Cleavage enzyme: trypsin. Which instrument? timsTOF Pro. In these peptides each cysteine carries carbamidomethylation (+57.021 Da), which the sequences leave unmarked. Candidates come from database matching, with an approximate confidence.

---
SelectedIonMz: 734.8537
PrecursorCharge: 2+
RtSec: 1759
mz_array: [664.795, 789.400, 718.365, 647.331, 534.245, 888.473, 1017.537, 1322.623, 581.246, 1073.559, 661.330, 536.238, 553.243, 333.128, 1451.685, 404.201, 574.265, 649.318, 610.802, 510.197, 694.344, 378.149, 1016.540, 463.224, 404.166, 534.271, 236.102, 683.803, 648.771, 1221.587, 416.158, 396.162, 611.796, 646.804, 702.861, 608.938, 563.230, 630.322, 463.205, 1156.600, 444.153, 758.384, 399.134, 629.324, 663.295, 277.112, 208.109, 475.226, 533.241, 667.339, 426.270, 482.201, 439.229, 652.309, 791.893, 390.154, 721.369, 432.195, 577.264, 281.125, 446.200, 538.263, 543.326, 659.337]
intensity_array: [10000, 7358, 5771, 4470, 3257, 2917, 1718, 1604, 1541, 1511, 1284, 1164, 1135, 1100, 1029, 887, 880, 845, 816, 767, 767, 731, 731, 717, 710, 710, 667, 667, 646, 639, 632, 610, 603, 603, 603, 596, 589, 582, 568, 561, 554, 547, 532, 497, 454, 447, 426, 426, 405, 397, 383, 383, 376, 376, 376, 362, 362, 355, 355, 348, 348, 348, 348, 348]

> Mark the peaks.
463.21 [y3+ +CQR], 534.25 [y4+ +A], 647.33 [y5+ +L], 718.37 [y6+ +A], 789.40 [y7+ +A], 888.47 [y8+ +V], 1016.54 [y10+ +GA], 1073.56 [y11+ +G], 610.80 [y12++ +M[Oxidation]], 661.33 [y13++ +T], 396.16 [b3+ +FTM[Oxidation]], 510.20 [b5+ +GG], 581.25 [b6+ +A], 1156.60 [y12-CH4SO+], 629.32 [y13-CH4SO++], 652.31 [y13-H2O++], 378.15 [b3-H2O+], 563.23 [b6-H2O+], 758.38 [b9-CH4SO+], 553.24 [a6+], 702.86 [prec-CH4SO++]

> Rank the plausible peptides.
FTM[Oxidation]GGAVAALACQR
Chance of being right: 99%